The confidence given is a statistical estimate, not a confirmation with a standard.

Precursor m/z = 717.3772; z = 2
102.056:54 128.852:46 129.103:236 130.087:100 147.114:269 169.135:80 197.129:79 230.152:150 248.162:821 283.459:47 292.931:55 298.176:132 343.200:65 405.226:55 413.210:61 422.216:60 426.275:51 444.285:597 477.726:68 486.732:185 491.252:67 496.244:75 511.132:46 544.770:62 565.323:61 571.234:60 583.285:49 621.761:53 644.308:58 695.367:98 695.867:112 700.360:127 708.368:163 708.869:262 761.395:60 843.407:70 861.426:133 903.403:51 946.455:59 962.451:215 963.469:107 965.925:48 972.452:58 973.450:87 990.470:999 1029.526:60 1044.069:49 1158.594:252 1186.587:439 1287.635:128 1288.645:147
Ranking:
  RFTPNGSTEPVTK - very strong
Mods: none | Calculated monoisotopic mass: 1432.7310 Da | Intensity explained: 76% | Backbone bonds with an ion: 5 of 12 | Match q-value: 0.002 | Species: Acididesulfobacillus acetoxydans
Ion assignments:
102.056 54 imm E
128.852 46 unknown
129.103 236 y1-H2O
130.087 100 y1-NH3
147.114 269 y1
169.135 80 internal-PV-CO
197.129 79 internal-PV
230.152 150 y2-H2O
248.162 821 y2
283.459 47 unknown
292.931 55 unknown
298.176 132 internal-PVT
343.200 65 unknown
405.226 55 b3
413.210 61 unknown
422.216 60 b8-H2O(2+)
426.275 51 y4-H2O
444.285 597 y4
477.726 68 unknown
486.732 185 b9-H2O(2+)
491.252 67 unknown
496.244 75 unknown
511.132 46 unknown
544.770 62 unknown
565.323 61 unknown
571.234 60 unknown
583.285 49 unknown
621.761 53 unknown
644.308 58 unknown
695.367 98 unknown
695.867 112 unknown
700.360 127 unknown
708.368 163 precursor-H2O(2+)
708.869 262 precursor-NH3(2+)
761.395 60 unknown
843.407 70 b8-H2O
861.426 133 b8
903.403 51 unknown
946.455 59 unknown
962.451 215 unknown
963.469 107 unknown
965.925 48 unknown
972.452 58 b9-H2O
973.450 87 b9-NH3
990.470 999 b9
1029.526 60 y10
1044.069 49 unknown
1158.594 252 a11
1186.587 439 b11
1287.635 128 b12
1288.645 147 b12 isotope

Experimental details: The biological source of the sample is Acididesulfobacillus acetoxydans. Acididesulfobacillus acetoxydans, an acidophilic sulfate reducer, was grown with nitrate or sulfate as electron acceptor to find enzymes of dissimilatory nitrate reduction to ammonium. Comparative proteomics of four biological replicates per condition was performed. Experimental condition: strain: DSM 29876; material: cells; medium: anoxic basal medium with glycerol and yeast extract; time: mid-exponential phase; treatment: sulfate as electron acceptor (20 mM sulfate). Digestion: trypsin. Tandem mass spectra were obtained on Orbitrap Exploris 480 by means of HCD fragmentation.